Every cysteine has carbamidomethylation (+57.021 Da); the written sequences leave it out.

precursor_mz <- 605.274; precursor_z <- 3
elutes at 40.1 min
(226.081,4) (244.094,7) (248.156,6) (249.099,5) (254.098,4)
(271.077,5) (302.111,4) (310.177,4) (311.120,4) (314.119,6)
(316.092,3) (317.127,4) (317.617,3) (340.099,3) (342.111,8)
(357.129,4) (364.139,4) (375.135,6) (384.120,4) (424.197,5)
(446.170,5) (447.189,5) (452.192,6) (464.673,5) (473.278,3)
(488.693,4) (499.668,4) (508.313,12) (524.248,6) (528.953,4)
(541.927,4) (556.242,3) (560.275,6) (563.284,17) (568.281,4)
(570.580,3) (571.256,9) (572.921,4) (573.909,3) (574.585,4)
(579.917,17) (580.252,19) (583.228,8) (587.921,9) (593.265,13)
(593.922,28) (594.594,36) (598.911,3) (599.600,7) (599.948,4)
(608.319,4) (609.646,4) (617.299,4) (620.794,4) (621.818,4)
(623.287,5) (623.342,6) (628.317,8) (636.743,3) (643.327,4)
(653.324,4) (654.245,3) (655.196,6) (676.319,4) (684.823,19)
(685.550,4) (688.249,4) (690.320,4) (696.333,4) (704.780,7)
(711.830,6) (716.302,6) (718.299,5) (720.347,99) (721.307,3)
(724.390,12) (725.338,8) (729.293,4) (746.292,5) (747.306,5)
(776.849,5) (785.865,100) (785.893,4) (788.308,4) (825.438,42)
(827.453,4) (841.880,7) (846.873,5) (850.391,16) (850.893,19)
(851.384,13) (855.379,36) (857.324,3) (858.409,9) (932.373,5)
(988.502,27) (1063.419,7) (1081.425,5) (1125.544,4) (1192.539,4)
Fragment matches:
508.313  y4
623.342  y5
724.390  y6
825.438  y7
988.502  y8
563.284  y9^2
684.823  y11^2
720.347  y12^2
785.865  y13^2
524.248  y13^3
850.391  y14^2
244.094  b2
375.135  b3
446.170  b4
676.319  y11-NH3^2
711.830  y12-NH3^2
841.880  y14-NH3^2
226.081  b2-H2O
599.600  parent-NH3^3
317.127  int. MAN
452.192  int. ANEH
850.893  y14^2 iso1
Peptide candidates:
  NEMANEHYTTDFITK (near certain)
Calculated monoisotopic mass: 1812.7989 Da
Matched intensity: 47%
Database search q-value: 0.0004
Neutral mass: 1812.800 Da
Stretches of unproven order: N5-E6, F12-K15

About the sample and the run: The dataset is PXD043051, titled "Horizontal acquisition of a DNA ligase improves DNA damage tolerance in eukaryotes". Sample: Adineta vaga. Proteolysis was carried out with trypsin. Instrument for these spectra: timsTOF Pro.